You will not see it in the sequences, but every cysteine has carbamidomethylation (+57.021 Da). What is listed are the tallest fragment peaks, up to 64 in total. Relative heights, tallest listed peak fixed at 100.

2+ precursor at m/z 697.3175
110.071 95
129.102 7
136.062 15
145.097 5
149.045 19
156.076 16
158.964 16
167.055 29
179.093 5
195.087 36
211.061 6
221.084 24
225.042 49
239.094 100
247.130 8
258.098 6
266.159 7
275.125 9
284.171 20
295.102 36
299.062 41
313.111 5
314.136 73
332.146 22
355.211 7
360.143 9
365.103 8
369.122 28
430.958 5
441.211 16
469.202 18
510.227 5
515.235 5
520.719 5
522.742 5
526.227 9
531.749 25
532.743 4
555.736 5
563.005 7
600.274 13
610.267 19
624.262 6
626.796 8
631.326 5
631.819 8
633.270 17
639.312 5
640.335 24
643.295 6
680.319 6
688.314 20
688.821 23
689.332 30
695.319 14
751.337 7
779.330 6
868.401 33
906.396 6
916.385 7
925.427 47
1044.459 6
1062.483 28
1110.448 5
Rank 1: HGHHGPGAQCAHK (prob. 99%)
Mods: only the fixed ones
Formula: C57H84N24O16S
Calculated mass: 1392.6218 Da
Cleavages seen: 9 of 12
Protein: Dolichyl-diphosphooligosaccharide--protein glycosyltransferase subunit STT3B (STT3B, Q8TCJ2)
Residues: 31-43
What each peak is: immonium H = 110.071; y1-H2O = 129.102; b2 = 195.087; internal-HH-CO = 247.130; y2-H2O = 266.159; internal-HH = 275.125; y2 = 284.171; b3-H2O = 314.136; b3 = 332.146; y3 = 355.211; a4 = 441.211; b4 = 469.202; y4 = 515.235; b5 = 526.227; y10²⁺ = 531.749; b11²⁺ = 555.736; y11²⁺ = 600.274; b12²⁺ = 624.262; y5 = 643.295; precursor-H2O²⁺ = 688.314; precursor-H2O²⁺ 13C = 688.821; b8 = 751.337; y8 = 868.401; y9 = 925.427; y10 = 1062.483; b11 = 1110.448

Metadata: Species: Homo sapiens. Chromosome-centric human proteome profiling (chromosomes 1, 8 and 20) of two hepatocellular carcinoma cell lines, MHCC97H and HCCLM3. Each cell line lysate was digested, fractionated into 24 reversed-phase fractions and analysed in two technical replicates. The sample: run type: fraction series; strain: MHCC97H; material: cells; health: hepatocellular carcinoma; method: Q Exactive, data-dependent LC-MS/MS. Which fragmentation method? HCD.